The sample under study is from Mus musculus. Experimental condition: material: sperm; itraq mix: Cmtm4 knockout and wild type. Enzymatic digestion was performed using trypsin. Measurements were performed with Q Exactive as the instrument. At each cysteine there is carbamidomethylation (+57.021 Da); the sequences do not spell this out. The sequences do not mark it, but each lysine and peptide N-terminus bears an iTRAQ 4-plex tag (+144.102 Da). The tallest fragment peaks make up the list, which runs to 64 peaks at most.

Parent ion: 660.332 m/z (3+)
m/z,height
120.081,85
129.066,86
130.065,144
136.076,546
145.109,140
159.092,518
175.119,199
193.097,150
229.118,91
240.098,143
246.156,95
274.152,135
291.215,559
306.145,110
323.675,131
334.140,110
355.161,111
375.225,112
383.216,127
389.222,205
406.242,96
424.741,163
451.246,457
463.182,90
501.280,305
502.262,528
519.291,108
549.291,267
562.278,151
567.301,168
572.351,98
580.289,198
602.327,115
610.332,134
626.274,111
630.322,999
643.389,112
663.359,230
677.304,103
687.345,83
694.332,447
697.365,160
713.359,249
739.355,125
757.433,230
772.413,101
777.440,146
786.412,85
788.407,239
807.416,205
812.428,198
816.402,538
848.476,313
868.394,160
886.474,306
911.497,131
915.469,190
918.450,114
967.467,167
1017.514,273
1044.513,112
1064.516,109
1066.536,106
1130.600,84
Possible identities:
1. ELDQWVEQLNECK - secure, 99%
Modified residues: only the fixed ones | Calculated mass: 1977.9710 Da | Matched intensity: 46% | Backbone bonds with an ion: 11 of 12 | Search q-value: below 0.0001 | Protein: Serine/threonine-protein phosphatase 2A catalytic subunit beta isoform (Ppp2cb, P62715) | Location: 9-21 | Measured neutral mass: 1977.974 Da | Order not fixed by the main ion series: L2-D3
What each peak is:
y1	291.215
y2	451.246
y3	580.289
y4	694.332
y5	807.416
y7	1064.516
b1	274.152
b3	502.262
b4	630.322
b5	816.402
b6	915.469
b7	1044.513
y3-18	562.278
y4-17	677.304
y6-17	918.450
a1	246.156
a4	602.327
a5	788.407
internal LD	229.118
immonium W	159.092
cleaved tag	145.109